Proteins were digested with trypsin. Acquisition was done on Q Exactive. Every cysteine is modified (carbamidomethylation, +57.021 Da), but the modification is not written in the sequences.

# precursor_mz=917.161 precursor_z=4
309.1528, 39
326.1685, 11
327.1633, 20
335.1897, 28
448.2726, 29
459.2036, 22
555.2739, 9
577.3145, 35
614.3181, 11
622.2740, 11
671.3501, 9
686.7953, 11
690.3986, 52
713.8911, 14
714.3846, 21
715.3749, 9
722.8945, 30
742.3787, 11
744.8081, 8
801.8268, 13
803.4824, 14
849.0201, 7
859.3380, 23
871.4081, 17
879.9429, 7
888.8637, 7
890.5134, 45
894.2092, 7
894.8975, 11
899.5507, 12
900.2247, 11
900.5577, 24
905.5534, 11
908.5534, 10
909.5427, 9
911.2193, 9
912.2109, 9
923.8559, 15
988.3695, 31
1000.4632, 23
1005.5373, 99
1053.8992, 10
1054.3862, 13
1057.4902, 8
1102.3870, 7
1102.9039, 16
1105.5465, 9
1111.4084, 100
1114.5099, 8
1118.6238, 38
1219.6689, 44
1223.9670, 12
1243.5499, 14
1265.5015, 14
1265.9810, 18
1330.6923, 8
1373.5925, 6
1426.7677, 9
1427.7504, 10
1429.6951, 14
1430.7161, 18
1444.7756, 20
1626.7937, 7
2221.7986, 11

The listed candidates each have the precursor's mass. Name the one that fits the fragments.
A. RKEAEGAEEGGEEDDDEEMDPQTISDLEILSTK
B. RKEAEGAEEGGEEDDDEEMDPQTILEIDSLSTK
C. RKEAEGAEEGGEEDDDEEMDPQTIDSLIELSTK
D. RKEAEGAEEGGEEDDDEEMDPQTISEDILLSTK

C.

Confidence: very strong, 99%
What each peak is:
y3+	335.19
y4+	448.27
y5+	577.31
y6+	690.40
y7+	803.48
y8+	890.51
y9+	1005.54
y10+	1118.62
y11+	1219.67
y13+	1444.78
y13++	722.89
b5+	614.32
b6+	671.35
b7+	742.38
b9+	1000.46
b10+	1057.49
b11+	1114.51
b12+	1243.55
b12++	622.27
b13++	686.80
b15++	801.83
b16++	859.34
b17++	923.86
b18++	988.37
b19++	1053.90
b20+	2221.80
b20++	1111.41
b22++	1223.97
y12-NH3+	1330.69
y13-H2O+	1426.77
y13-NH3+	1427.75
y13-H2O++	713.89
y13-NH3++	714.38
b20-NH3++	1102.90
b23-NH3++	1265.98
int. PQT-H2O	309.15
int. PQT	327.16
int. PQTID	555.27